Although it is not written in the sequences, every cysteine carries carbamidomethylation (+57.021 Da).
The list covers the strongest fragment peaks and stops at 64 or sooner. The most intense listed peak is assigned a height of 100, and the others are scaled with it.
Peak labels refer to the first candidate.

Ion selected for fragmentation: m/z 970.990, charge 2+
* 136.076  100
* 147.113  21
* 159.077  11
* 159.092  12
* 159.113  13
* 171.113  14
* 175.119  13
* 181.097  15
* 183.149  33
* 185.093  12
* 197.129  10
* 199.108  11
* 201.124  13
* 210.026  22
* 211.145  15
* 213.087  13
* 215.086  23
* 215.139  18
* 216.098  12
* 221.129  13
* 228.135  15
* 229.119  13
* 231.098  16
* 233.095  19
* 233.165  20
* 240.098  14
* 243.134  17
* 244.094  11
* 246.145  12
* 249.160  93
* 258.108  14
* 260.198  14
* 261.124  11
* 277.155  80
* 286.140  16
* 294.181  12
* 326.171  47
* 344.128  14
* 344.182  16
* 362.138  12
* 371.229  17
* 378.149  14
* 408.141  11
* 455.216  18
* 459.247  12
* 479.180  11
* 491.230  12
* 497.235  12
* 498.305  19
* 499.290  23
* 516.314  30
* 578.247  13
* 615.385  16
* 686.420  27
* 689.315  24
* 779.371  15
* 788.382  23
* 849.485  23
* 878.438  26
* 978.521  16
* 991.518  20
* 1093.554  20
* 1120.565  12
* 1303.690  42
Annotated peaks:
| m/z | ion |
|---|---|
| 147.11 | y1 |
| 260.20 | y2 |
| 516.31 | y4 |
| 615.39 | y5 |
| 686.42 | y6 |
| 849.49 | y7 |
| 978.52 | y8 |
| 1093.55 | y9 |
| 1303.69 | y11 |
| 277.16 | b2 |
| 371.23 | y3-NH3 |
| 498.31 | y4-H2O |
| 499.29 | y4-NH3 |
| 491.23 | b4-H2O |
| 249.16 | a2 |
| 171.11 | internal AV |
| 183.15 | internal PI-CO |
| 201.12 | internal ID-CO |
| 211.15 | internal PI |
| 213.09 | internal TE-H2O |
| 215.09 | internal MT-H2O |
| 228.14 | internal VQ |
| 229.12 | internal ID |
| 231.10 | internal TE |
| 233.10 | internal MT |
| 326.17 | internal PID |
| 344.13 | internal MTE-H2O |
| 362.14 | internal MTE |
| 408.14 | internal DEY |
| 455.22 | internal EPID |
| 479.18 | internal DEYA |
| 689.32 | internal PIDEYA |
| 136.08 | Y immonium |
Match: LYMTEPIDEYAVQQLK [firm]
Modifications: none; Elemental formula: C88H137N19O28S; Cleavages seen: 10 of 15; Observed mass: 1939.965 Da; Termini: one end was not made by the enzyme

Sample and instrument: Recorded for this sample: organism: Montipora capitata; material: coral tissue and skeletal matrix. The digest was prepared with trypsin. Data were collected with HCD fragmentation on Q Exactive.